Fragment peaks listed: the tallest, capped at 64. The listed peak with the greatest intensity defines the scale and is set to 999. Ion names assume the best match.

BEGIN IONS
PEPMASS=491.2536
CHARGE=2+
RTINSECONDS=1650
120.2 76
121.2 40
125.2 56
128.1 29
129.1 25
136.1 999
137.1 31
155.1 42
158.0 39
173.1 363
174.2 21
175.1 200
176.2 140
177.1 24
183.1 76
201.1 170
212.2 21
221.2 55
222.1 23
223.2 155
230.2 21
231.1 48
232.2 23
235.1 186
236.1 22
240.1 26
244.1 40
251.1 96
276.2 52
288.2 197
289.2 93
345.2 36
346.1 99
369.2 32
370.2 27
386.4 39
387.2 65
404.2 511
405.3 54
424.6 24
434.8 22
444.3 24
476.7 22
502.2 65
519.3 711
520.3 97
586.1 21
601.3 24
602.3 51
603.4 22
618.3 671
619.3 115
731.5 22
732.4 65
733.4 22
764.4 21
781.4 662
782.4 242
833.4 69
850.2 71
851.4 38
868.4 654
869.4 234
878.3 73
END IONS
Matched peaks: 175.1 = y1, 276.2 = y2, 404.2 = y3, 519.3 = y4, 618.3 = y5, 781.4 = y6, 868.4 = y7, 434.8 = y7^2, 201.1 = b2, 387.2 = y3-NH3, 502.2 = y4-NH3, 764.4 = y6-NH3, 183.1 = b2-H2O, 346.1 = b3-H2O, 173.1 = a2, 136.1 = Y immonium, 405.3 = y3 isotope, 520.3 = y4 isotope, 619.3 = y5 isotope, 782.4 = y6 isotope, 869.4 = y7 isotope
Proposed sequence: LSYVDQTR
Probability: 0.99
PTMs: none; Formula: C42H68N12O15; Taxon: Mycolicibacterium smegmatis

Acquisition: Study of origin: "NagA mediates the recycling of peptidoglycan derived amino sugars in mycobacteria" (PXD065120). Sample species: Mycolicibacterium smegmatis. Peptides were produced with trypsin as the protease. The data come from Orbitrap Fusion. Fragment masses are of low resolution, good to about 0.5 m/z.